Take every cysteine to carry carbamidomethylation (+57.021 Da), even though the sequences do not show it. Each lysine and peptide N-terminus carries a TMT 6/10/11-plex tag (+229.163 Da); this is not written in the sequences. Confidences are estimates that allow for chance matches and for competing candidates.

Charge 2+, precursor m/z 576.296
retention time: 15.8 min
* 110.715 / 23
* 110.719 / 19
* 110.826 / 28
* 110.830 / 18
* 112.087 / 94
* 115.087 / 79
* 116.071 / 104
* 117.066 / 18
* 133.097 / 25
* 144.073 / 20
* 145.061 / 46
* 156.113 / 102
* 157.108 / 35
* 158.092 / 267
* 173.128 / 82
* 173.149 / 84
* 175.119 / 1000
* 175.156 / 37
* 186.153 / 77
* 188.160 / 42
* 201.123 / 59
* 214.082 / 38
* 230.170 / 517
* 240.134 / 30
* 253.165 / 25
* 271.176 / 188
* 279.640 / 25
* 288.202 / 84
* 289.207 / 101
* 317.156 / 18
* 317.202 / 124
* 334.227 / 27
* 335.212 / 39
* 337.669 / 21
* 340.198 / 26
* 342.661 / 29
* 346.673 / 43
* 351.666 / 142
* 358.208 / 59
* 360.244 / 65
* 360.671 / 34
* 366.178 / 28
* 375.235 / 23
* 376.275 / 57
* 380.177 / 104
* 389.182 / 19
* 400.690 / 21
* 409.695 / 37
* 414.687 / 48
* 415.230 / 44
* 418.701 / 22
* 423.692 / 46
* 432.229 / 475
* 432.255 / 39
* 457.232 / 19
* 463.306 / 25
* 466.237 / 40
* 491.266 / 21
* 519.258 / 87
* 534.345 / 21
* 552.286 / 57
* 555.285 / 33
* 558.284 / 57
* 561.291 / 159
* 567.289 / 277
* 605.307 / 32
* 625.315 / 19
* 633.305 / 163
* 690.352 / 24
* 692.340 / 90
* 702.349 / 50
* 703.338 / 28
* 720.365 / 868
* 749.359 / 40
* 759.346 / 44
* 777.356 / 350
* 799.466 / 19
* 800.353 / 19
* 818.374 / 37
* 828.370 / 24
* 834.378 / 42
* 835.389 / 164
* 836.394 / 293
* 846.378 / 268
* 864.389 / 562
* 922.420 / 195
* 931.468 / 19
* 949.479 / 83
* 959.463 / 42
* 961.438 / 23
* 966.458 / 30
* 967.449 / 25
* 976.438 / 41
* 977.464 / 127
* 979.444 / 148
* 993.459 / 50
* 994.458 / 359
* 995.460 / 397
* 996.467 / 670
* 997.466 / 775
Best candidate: SDSGGSGSLR
Reliability: 0.99
Other contenders: none
PTMs: only the fixed ones
Elemental formula: C42[13C]4H79N14[15N]O19
Calculated monoisotopic mass: 1150.5781 Da
Intensity explained: 57%
Species: Rattus norvegicus
Residues the ladder does not order: none
Fragment matches:
| m/z | ion |
|---|---|
| 175.12 | y1 |
| 720.37 | y8 |
| 864.39 | b8 |
| 230.17 | cleaved tag |
| 432.23 | b2 |
| 777.36 | b7 |
| 836.39 | a8 |
| 567.29 | p-H2O^2 |
| 846.38 | b8-H2O |
| 158.09 | y1-NH3 |
| 271.18 | y2-NH3 |
| 835.39 | y9 |
| 633.31 | b5 |
| 977.46 | b9 |
| 317.20 | b1 |
| 289.21 | a1 |
| 112.09 | imm. R-NH3 |
| 519.26 | b3 |
| 288.20 | y2 |
| 949.48 | a9 |
| 173.13 | int(SL-CO) |
| 201.12 | int(SL) |
| 358.21 | y3-NH3 |
| 702.35 | y8-H2O |
| 145.06 | int(SG) |
| 415.23 | y4-NH3 |
| 759.35 | b7-H2O |
| 959.46 | b9-H2O |
| 749.36 | a7 |
| 432.26 | y4 |
| 157.11 | y1-H2O |
| 605.31 | a5 |
| 703.34 | y8-NH3 |
| 375.24 | y3 |
| 491.27 | a3 |
| 117.07 | int(SG-CO) |

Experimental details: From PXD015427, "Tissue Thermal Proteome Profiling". Material from Rattus norvegicus was analysed. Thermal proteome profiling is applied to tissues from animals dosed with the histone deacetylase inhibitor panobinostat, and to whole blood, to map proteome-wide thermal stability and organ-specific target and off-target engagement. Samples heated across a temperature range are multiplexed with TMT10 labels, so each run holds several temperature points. The peptides result from digestion with trypsin. Mass spectrometer Q Exactive, fragmentation HCD.